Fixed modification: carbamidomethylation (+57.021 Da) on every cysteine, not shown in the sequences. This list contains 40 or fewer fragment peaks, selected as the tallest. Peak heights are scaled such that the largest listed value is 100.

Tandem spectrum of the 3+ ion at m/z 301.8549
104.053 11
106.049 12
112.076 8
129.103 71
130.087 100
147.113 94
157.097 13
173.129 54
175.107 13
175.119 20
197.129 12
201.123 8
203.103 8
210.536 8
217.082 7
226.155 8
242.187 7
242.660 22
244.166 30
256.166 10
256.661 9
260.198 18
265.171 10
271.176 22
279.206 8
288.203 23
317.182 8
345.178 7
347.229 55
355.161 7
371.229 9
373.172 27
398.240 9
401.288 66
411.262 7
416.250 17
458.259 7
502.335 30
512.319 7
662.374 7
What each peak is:
- y(1) +K, 147.113
- y(2) +L, 260.198
- y(3) +S, 347.229
- y(6) +DTV, 662.374
- b(2) +IK, 242.187
- b(4) +DT, 458.259
- y(1)-H2O, 129.103
- y(1)-NH3, 130.087
- y(5)-H2O^2, 265.171
- KDT internal, 345.178
Candidates:
- IKDTVSLK | confident, 99%
Calculated monoisotopic mass: 902.5437 Da; Precursor error: -0.9 ppm; Protein: Stage IV sporulation protein A (spoIVA, Q182W3); Protein's organism: Clostridioides difficile; Neutral mass: 902.543 Da; Order not shown by the fragments: I1-K2, D3-T4

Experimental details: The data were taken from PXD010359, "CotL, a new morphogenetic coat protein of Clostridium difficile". The sample material stems from Clostridioides difficile 630. Recorded for this sample: strain: 630; material: spores; extract: total spore proteins, urea 8 M. Peptides were produced with trypsin as the protease. Recorded with HCD fragmentation (instrument: Q Exactive HF).